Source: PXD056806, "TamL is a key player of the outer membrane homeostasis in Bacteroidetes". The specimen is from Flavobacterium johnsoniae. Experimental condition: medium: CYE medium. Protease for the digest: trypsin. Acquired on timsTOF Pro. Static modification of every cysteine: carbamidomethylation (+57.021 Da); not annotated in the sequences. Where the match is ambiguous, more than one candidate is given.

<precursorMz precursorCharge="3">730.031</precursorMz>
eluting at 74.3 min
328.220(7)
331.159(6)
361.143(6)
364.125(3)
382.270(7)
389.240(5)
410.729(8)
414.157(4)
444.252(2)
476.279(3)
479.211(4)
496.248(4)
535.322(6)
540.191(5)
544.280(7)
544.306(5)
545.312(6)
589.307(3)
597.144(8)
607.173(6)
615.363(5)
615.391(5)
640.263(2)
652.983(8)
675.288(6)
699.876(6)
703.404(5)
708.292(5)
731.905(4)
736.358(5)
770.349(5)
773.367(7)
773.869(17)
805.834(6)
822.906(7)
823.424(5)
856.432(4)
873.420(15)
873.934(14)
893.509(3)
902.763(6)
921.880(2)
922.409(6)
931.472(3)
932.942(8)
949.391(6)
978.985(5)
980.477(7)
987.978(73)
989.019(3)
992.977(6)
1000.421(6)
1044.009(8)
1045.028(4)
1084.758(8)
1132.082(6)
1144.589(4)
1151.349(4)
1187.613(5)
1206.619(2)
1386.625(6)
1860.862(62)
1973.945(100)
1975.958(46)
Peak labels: 389.240 y3, 476.279 y4, 703.404 y6, 773.367 y13 2+, 822.906 y14 2+, 873.420 y15 2+, 1860.862 y16, 1973.945 y17, 1044.009 y18 2+, 328.220 b3, 544.306 b5, 823.424 y7-NH3, 922.409 y16-NH3 2+
Candidate peptides:
* TIIDTVETEMQSHNISLEK, 99%
Chemical formula: C92H154N24O35S
Intensity explained: 38%
Bond coverage: 9 of 18
Source protein: Cytochrome b561 (SAMN05444388_12512, A0A1M5W963)
Residues: 42-60
Taxon: Flavobacterium johnsoniae
Observed mass: 2187.071 Da